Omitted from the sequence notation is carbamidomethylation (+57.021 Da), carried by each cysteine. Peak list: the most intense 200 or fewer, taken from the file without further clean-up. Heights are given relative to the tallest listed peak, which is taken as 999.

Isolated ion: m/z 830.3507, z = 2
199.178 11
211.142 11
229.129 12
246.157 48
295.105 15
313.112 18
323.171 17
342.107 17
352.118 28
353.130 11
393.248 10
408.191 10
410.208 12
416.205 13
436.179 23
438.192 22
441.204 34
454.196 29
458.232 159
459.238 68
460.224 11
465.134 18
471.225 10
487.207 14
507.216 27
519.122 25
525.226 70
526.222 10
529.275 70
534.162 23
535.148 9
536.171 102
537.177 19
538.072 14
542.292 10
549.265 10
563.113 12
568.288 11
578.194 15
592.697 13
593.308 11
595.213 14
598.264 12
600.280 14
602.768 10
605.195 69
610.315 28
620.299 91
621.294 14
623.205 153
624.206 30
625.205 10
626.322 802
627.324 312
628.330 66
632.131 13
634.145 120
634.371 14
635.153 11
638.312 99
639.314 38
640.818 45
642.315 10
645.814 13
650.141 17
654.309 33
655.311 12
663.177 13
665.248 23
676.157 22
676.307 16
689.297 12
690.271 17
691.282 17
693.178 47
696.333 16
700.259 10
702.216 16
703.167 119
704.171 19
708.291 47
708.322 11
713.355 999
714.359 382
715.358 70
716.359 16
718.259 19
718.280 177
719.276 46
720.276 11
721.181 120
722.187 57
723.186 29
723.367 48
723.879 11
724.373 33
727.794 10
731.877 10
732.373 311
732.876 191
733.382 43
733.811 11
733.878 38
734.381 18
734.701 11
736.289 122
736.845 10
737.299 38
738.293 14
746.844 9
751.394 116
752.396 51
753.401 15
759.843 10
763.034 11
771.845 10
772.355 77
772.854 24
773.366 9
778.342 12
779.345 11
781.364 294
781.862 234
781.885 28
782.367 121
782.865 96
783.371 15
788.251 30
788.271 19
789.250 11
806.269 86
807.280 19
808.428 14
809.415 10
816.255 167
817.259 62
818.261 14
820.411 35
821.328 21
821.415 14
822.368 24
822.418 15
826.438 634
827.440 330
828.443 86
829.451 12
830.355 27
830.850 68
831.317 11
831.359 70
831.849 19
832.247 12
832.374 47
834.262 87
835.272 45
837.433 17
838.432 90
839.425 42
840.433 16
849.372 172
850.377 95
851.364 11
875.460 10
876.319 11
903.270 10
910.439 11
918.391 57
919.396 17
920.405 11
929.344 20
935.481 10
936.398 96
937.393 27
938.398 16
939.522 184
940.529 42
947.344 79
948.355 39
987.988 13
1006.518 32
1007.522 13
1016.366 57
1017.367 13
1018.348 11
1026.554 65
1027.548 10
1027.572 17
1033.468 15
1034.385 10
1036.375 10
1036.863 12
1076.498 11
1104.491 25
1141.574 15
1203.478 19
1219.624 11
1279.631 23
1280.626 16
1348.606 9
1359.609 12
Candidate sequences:
  ALS[Phospho]S[Phospho]DSILSPAPDAR	0.99
PTMs: phosphorylation on S3 and phosphorylation on S4; Formula: C63H108N18O30P2; Calculated mass: 1658.6954 Da; Intensity explained: 67%; Cleavages seen: 10 of 14; Protein match: Mitotic interactor and substrate of PLK1 (MISP, Q8IVT2); Species: Homo sapiens; Precursor neutral mass: 1658.687 Da; Residues whose order the peaks leave open: A1-L2, P12-D13, A14-R15
Assigned peaks: 246.157 = y2, 458.232 = y4, 529.275 = y5, 626.322 = y6, 713.355 = y7, 826.438 = y8, 939.522 = y9, 1026.554 = y10, 1141.574 = y11, 738.293 = y13²⁺, 519.122 = b4, 634.145 = b5, 721.181 = b6, 834.262 = b7, 947.344 = b8, 1034.385 = b9, 229.129 = y2-NH3, 441.204 = y4-NH3, 696.333 = y7-NH3, 808.428 = y8-H2O, 809.415 = y8-NH3, 689.297 = y13-H3PO4²⁺, 536.171 = b5-H3PO4, 623.205 = b6-H3PO4, 703.167 = b6-H2O, 736.289 = b7-H3PO4, 816.255 = b7-H2O, 849.372 = b8-H3PO4, 929.344 = b8-H2O, 936.398 = b9-H3PO4, 1016.366 = b9-H2O, 1033.468 = b10-H3PO4, 1104.491 = b11-H3PO4, 806.269 = a7, 781.364 = prec-H3PO4²⁺, 830.355 = prec²⁺, 563.113 = LS[Phospho]S[Phospho]D internal, 459.238 = y4 isotope, 537.177 = b5-H3PO4 isotope, 624.206 = b6-H3PO4 isotope, 625.205 = b6-H3PO4 2nd isotope, 627.324 = y6 isotope, 628.330 = y6 2nd isotope, 635.153 = b5 isotope, 704.171 = b6-H2O isotope, 714.359 = y7 isotope, 715.358 = y7 2nd isotope, 716.359 = y7 3rd isotope, 722.187 = b6 isotope, 723.186 = b6 2nd isotope, 737.299 = b7-H3PO4 isotope, 781.862 = prec-H3PO4²⁺ isotope, 782.367 = prec-H3PO4²⁺ 2nd isotope, 782.865 = prec-H3PO4²⁺ 3rd isotope, 807.280 = a7 isotope, 817.259 = b7-H2O isotope, 818.261 = b7-H2O 2nd isotope, 827.440 = y8 isotope, 828.443 = y8 2nd isotope, 829.451 = y8 3rd isotope, 835.272 = b7 isotope, 850.377 = b8-H3PO4 isotope, 937.393 = b9-H3PO4 isotope, 938.398 = b9-H3PO4 2nd isotope, 940.529 = y9 isotope, 948.355 = b8 isotope, 1017.367 = b9-H2O isotope, 1027.548 = y10 isotope

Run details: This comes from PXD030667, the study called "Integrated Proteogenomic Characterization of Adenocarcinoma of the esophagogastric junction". This one is from Homo sapiens. Proteolysis was carried out with trypsin. Acquired on autoflex.